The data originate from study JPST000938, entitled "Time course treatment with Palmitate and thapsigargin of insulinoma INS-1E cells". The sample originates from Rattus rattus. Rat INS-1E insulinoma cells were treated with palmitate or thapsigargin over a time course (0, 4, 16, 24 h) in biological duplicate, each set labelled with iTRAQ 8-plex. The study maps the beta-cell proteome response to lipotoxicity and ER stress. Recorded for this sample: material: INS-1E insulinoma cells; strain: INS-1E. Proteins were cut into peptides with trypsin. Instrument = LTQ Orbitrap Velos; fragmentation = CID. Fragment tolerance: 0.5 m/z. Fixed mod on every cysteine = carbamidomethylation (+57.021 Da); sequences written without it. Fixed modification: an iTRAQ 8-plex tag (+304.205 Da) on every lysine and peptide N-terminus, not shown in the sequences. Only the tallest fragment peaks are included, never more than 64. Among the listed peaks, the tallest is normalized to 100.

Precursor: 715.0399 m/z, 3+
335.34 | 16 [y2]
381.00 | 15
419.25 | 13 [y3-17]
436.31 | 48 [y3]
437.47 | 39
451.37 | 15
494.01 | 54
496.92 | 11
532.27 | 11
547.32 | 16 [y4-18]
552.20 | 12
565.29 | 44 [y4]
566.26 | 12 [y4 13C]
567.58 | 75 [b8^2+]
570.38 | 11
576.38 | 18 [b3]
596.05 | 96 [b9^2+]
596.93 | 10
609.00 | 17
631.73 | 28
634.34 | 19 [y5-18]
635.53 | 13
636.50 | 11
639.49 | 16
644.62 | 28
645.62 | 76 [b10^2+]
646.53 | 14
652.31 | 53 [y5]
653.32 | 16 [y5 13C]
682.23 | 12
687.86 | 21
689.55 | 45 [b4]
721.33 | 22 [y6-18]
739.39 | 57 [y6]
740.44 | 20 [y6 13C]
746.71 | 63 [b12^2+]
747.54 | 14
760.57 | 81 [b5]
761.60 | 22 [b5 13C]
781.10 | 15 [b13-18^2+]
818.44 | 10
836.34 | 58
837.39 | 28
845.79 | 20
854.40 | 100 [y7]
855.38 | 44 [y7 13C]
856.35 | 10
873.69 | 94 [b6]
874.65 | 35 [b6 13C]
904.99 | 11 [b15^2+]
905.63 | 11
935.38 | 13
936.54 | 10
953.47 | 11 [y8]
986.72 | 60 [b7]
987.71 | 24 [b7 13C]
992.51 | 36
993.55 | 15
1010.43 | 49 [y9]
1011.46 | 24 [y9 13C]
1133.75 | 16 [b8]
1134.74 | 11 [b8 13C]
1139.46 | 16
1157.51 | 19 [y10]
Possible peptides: {"GTLIALLM(+15.99)GVDSSETCR": 0.99}
Modified residues: oxidation on M8; Elemental formula: C82[13C]7H155N24[15N]O31S2; Calculated mass: 2142.0967 Da; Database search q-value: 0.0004; Protein: BAG family molecular chaperone regulator 5 (Bag5, Q5QJC9); Position in protein: 198-214; Residues whose order the peaks leave open: G1-L3, C16-R17